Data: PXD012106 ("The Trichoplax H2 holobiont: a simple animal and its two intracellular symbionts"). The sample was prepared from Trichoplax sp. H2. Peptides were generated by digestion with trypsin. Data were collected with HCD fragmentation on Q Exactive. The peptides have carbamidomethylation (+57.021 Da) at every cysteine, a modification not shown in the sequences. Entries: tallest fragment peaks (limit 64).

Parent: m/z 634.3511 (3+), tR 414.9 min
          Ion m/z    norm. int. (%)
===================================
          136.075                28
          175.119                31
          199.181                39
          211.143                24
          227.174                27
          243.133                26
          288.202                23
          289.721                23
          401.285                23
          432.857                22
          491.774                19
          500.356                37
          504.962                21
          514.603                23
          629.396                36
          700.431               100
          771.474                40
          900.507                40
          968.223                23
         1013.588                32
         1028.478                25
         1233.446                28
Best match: GAESGYPLILEAAEVILR (0.99)
Chemical formula: C86H141N21O27
Calculated monoisotopic mass: 1900.0306 Da
Mass error: +0.5 ppm
Matched intensity: 73%
Marked peaks: {"y1": 175.119, "y2": 288.202, "y3": 401.285, "y4": 500.356, "y5": 629.396, "y6": 700.431, "y7": 771.474, "y8": 900.507, "y9": 1013.588, "internal-LI-CO": 199.181, "internal-PL": 211.143, "internal-LI": 227.174, "internal-LE": 243.133, "Imm-Y": 136.075}